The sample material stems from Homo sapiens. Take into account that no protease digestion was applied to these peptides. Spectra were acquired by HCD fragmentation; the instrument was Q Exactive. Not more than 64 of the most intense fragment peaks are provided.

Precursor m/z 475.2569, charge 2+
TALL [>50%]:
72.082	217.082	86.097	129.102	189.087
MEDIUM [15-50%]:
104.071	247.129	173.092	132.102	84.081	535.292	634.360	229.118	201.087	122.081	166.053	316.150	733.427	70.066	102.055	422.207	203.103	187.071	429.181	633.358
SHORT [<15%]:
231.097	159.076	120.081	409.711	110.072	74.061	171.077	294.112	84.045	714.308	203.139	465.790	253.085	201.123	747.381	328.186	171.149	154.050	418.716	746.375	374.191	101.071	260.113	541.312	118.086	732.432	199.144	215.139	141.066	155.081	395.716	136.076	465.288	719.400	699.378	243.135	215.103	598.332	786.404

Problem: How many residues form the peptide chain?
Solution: Residue count: 8.

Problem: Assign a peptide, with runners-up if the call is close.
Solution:
1) SEVVIKQM[Oxidation] 0.99

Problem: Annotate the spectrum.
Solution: 72.082 imm V | 84.045 imm E-18 | 84.081 imm K-17 | 86.097 imm L/I | 101.071 imm Q | 102.055 imm E | 166.053 y1 | 189.087 a2 | 217.082 b2 | 294.112 y2 | 316.150 b3 | 328.186 int(EVV) | 422.207 y3 | 535.292 y4 | 634.360 y5 | 733.427 y6

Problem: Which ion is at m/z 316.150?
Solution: The peak at m/z 316.150 comes from b3, that is, the first 3 residues (SEV), charge 1+.